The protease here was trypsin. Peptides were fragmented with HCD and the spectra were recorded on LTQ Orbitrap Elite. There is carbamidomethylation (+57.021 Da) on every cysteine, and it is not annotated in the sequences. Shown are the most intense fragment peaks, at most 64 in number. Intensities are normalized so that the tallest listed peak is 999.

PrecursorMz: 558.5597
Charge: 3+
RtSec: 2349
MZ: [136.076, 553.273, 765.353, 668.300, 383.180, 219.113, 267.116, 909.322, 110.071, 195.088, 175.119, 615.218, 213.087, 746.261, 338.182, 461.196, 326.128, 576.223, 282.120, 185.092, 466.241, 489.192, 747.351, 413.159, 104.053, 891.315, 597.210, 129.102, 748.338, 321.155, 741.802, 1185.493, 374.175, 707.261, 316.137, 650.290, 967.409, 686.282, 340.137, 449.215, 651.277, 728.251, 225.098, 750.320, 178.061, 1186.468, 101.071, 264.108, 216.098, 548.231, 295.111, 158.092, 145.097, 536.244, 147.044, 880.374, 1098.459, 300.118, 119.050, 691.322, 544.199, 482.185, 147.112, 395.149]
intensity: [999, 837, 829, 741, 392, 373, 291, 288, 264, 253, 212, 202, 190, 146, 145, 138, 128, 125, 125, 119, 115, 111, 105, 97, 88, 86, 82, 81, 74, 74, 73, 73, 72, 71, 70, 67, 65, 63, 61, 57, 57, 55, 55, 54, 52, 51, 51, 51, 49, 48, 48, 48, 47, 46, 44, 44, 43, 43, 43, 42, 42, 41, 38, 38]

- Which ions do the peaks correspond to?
  101.071 = imm. Q; 104.053 = imm. M; 110.071 = imm. H; 136.076 = imm. Y; 158.092 = y1-NH3; 175.119 = y1; 185.092 = DP-CO internal; 195.088 = GH internal; 213.087 = DP internal; 216.098 = SQ internal; 225.098 = HS internal; 264.108 = GHS-H2O internal; 267.116 = a2; 282.120 = GHS internal; 295.111 = b2; 300.118 = SDP internal; 321.155 = y2-NH3; 326.128 = MGH internal; 338.182 = y2; 374.175 = y6-H2O++; 383.180 = y6++; 413.159 = MGHS internal; 449.215 = y3-NH3; 461.196 = a4; 466.241 = y3; 489.192 = b4; 536.244 = y4-NH3; 548.231 = a5; 553.273 = y4; 576.223 = b5; 650.290 = y5-H2O; 651.277 = y5-NH3; 668.300 = y5; 707.261 = b6; 765.353 = y6; 880.374 = y7; 891.315 = b8-H2O; 909.322 = b8; 967.409 = y8; 1098.459 = y9; 1185.493 = y10

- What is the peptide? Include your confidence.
  YMGHSMSDPDSQYR [high]

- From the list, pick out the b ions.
  b2, b4, b5, b6 and b8.

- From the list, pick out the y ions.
  y1, y2, y3, y4, y5, y6, y7, y8, y9 and y10.